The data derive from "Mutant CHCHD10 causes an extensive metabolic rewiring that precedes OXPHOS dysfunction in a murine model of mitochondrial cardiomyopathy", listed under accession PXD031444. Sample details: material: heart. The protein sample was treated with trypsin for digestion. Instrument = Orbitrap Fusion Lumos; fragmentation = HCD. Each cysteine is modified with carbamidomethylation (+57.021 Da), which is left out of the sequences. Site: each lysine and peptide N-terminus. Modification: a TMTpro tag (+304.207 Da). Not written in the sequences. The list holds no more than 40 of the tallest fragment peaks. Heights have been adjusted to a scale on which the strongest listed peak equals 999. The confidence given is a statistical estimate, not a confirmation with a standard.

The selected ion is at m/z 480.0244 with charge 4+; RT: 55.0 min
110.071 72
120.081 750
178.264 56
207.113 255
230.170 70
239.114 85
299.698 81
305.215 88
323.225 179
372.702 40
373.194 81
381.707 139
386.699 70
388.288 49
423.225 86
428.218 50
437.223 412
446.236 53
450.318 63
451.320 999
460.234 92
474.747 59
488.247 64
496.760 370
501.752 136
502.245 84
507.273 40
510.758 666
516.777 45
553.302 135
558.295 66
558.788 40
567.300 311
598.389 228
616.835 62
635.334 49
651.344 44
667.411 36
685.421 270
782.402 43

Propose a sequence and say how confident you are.
THSDQFLVSFK
P(correct): 0.99
Alternative assignments: none in contention

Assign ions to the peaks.
110.07 immonium H, 120.08 immonium F, 299.70 y2++, 305.22 whole tag, 373.19 b4++, 428.22 b5-H2O++, 437.22 b5++, 451.32 y1+, 501.75 b6-H2O++, 502.25 b6-NH3++, 510.76 b6++, 558.30 b7-H2O++, 558.79 b7-NH3++, 567.30 b7++, 598.39 y2+, 616.84 b8++, 651.34 b9-H2O++, 667.41 y3-H2O+, 685.42 y3+

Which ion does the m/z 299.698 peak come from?
m/z 299.698 is due to y2++, that is, the last 2 residues (FK), charge 2+.

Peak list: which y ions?
y1, y2 and y3.

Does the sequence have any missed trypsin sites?
It has none.